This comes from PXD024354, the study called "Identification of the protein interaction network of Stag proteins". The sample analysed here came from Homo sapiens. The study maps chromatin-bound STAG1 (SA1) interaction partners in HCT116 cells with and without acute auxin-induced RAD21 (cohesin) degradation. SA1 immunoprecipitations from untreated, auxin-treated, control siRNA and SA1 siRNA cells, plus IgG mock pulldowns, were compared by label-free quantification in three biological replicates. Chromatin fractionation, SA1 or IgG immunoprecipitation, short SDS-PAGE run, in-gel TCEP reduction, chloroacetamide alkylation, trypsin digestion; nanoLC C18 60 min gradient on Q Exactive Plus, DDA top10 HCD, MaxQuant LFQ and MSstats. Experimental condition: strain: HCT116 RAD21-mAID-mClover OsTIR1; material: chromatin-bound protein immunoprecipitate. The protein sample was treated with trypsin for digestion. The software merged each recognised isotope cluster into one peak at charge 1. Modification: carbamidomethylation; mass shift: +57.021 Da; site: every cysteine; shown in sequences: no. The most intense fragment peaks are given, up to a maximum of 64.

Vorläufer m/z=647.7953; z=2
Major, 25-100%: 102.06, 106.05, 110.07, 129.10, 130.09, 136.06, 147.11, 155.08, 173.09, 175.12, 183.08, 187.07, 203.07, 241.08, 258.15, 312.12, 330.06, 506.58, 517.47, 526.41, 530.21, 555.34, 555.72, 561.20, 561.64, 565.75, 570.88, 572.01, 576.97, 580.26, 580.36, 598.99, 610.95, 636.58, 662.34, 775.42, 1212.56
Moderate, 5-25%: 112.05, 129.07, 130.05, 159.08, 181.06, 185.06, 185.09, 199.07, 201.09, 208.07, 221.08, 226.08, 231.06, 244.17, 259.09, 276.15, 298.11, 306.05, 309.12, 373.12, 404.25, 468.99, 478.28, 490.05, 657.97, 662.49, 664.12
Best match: ENM[Oxidation]ELEEKEK (prob. 0.99)
Modified residues: oxidation on M3
Monoisotopic mass: 1293.5758 Da
Error: +0.2 ppm
Explained intensity: 22%
Source protein: SWI/SNF-related matrix-associated actin-dependent regulator of chromatin subfamily A member 5 (SMARCA5, O60264)
Position in protein: 1011-1020
Observed mass: 1293.576 Da
Residues whose order the peaks leave open: E1-E4
Annotation: 102.06 a1; 129.10 y1-H2O; 130.09 y1-NH3; 147.11 y1; 226.08 b2-H2O; 258.15 y2-H2O; 276.15 y2; 373.12 b3-H2O; 404.25 y3; 662.34 y5; 775.42 y6